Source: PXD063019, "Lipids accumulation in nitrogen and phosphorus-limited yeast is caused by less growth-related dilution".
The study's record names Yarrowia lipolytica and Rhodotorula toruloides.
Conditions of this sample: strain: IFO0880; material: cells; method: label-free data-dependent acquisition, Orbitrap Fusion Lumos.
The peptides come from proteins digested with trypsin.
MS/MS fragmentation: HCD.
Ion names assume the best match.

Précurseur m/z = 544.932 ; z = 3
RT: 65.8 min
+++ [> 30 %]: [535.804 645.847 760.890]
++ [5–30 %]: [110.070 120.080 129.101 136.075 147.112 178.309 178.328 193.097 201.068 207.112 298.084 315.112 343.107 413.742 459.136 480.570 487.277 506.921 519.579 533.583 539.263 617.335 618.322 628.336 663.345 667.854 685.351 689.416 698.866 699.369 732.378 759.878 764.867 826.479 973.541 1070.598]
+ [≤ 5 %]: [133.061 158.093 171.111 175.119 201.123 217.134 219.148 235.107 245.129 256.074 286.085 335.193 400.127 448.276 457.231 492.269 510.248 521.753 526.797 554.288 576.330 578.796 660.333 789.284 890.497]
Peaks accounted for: 147.11: y1 | 335.19: y3 | 448.28: y4 | 576.33: y5 | 689.42: y6 | 826.48: y7 | 413.74: y7^2 | 973.54: y8 | 487.28: y8^2 | 1070.60: y9 | 535.80: y9^2 | 617.34: y10^2 | 645.85: y11^2 | 759.88: y12^2 | 506.92: y12^3 | 343.11: b2 | 400.13: b3 | 129.10: y1-18 | 526.80: y9-18^2 | 315.11: a2 | 539.26: p-17^3 | 201.12: IS internal | 217.13: PF-28 internal | 245.13: PF internal | 286.09: C[Nethylmaleimide]G internal | 110.07: immonium H | 120.08: immonium F | 136.08: immonium Y
Interpretation: NC[Nethylmaleimide]GYPFHLQISTK
How sure: confident
Could also be: n/a
PTMs: N-ethylmaleimide on C2
Formula: C74H109N19O21S
Calculated mass: 1631.7766 Da
Backbone bonds with an ion: 11 of 12
Measured neutral mass: 1631.774 Da